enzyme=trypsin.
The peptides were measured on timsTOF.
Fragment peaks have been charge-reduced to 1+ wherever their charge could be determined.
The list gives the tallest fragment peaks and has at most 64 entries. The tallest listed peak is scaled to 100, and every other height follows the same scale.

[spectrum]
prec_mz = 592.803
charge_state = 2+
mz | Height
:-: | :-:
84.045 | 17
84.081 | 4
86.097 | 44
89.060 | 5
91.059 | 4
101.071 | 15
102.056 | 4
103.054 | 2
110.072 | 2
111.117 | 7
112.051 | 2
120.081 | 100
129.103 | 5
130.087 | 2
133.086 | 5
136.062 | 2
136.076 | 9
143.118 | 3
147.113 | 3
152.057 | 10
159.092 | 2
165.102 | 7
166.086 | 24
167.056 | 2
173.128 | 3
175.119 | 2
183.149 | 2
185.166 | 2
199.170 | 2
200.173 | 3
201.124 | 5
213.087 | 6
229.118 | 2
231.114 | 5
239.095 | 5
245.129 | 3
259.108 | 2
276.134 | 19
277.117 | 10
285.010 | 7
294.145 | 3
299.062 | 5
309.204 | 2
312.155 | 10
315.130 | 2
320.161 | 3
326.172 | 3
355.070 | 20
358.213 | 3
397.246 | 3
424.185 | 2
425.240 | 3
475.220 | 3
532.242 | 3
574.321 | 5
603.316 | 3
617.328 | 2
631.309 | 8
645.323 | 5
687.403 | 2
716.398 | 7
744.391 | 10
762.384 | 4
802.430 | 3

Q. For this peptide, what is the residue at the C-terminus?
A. Phenylalanine, symbol F.

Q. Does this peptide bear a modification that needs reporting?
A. No.

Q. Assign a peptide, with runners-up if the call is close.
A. LPDVYGVFQF
Confidence: firm, 99%
Also possible: -

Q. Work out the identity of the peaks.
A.
- 84.045: immonium Q-NH3
- 86.097: immonium L/I
- 101.071: immonium Q
- 120.081: immonium F
- 136.076: immonium Y
- 166.086: y1
- 183.149: a2
- 213.087: internal-PD
- 276.134: y2-H2O
- 277.117: y2-NH3
- 294.145: y2
- 312.155: internal-PDV
- 320.161: internal-VYG
- 326.172: b3
- 397.246: a4
- 424.185: y3-NH3
- 425.240: b4
- 475.220: internal-PDVY
- 532.242: internal-PDVYG
- 617.328: a6
- 631.309: internal-PDVYGV
- 645.323: b6
- 716.398: a7
- 744.391: b7

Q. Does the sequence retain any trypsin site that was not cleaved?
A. None present.

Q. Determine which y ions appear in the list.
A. y1 and y2.

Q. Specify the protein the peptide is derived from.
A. Dolichyl-diphosphooligosaccharide--protein glycosyltransferase 48 kDa subunit (Ddost, O54734), residues 366 to 375.